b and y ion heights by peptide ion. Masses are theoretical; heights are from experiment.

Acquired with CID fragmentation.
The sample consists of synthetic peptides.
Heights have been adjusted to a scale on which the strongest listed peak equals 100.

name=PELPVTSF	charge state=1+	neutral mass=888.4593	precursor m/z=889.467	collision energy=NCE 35
peak(340.187, 14) <b3>
peak(354.166, 6) <y3>
peak(437.239, 2) <b4>
peak(536.308, 21) <b5>
peak(550.287, 100) <y5>
peak(637.356, 27) <b6>
peak(663.371, 28) <y6>
peak(724.388, 31) <b7>

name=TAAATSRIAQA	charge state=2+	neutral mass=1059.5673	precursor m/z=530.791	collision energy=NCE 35
peak(173.092, 4) <b2>
peak(218.114, 17) <y2>
peak(244.129, 5) <b3>
peak(289.151, 13) <y3>
peak(315.166, 10) <b4>
peak(402.235, 9) <y4>
peak(416.214, 13) <b5>
peak(422.238, 10) <b9++>
peak(444.749, 11) <y9++>
peak(480.267, 9) <y10++>
peak(486.267, 100) <b10++>
peak(503.246, 7) <b6>
peak(558.336, 2) <y5>
peak(645.368, 10) <y6>
peak(659.347, 15) <b7>
peak(746.416, 22) <y7>
peak(772.431, 33) <b8>
peak(817.453, 12) <y8>
peak(843.468, 54) <b9>
peak(888.490, 16) <y9>

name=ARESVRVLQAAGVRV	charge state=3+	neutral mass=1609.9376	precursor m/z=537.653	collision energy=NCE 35
peak(350.198, 40) <b6++>
peak(430.277, 20) <y4>
peak(501.314, 40) <y5>
peak(520.304, 60) <b9++>
peak(572.352, 60) <y6>
peak(591.341, 60) <b11++>
peak(619.852, 100) <b12++>
peak(627.886, 40) <y12++>
peak(669.386, 60) <b13++>
peak(692.407, 80) <y13++>
peak(700.410, 40) <y7>